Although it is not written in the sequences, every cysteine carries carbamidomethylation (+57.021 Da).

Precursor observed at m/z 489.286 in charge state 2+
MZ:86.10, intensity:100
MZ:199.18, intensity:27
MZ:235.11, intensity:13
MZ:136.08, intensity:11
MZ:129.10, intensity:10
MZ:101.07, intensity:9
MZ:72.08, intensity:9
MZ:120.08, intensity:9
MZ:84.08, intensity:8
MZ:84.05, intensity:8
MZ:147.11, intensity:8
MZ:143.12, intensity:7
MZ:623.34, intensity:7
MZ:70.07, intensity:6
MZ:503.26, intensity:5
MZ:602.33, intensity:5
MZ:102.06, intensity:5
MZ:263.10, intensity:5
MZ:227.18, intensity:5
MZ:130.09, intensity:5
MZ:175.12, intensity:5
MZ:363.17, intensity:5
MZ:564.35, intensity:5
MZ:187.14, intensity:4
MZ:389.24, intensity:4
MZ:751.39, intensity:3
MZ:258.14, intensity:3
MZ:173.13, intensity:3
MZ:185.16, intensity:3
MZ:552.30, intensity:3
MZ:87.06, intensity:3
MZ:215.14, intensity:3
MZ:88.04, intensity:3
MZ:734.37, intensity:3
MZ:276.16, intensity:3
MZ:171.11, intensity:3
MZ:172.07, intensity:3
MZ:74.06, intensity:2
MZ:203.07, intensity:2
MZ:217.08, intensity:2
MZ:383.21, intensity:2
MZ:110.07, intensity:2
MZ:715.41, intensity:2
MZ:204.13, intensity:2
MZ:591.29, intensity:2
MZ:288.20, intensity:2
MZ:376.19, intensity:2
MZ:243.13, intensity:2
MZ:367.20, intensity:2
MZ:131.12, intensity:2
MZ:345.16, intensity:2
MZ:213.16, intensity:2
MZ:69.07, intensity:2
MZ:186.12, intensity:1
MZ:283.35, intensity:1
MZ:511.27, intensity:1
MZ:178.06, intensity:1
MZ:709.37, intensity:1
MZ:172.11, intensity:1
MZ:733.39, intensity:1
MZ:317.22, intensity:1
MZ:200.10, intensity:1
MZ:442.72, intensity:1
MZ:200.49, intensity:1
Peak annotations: 147.11: y1; 276.16: y2; 389.24: y3; 552.30: y4; 623.34: y5; 751.39: y6; 227.18: b2; 129.10: y1-H2O; 130.09: y1-NH3; 258.14: y2-H2O; 733.39: y6-H2O; 734.37: y6-NH3; 367.20: y6-H2O(2+); 199.18: a2; 172.11: internal QA-CO; 200.10: internal QA; 215.14: internal LE-CO; 235.11: internal AY; 243.13: internal LE; 363.17: internal QAY; 84.05: immonium E-H2O; 84.08: immonium K-NH3; 86.10: immonium L/I; 101.07: immonium Q; 102.06: immonium E; 136.08: immonium Y
Top hit: LLQAYLEK
Posterior probability: 0.99
Backbone bonds with an ion: 6 of 7; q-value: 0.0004; Precursor neutral mass: 976.557 Da; Residues the ladder does not order: none

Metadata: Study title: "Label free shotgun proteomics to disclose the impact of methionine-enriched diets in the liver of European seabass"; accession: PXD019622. Sampled organism(s): Dicentrarchus labrax. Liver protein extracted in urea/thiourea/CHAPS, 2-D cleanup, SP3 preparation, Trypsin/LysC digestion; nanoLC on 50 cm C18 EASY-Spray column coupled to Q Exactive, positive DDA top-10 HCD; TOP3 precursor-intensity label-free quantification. Peptides were produced with trypsin as the protease. Data were collected on Q Exactive.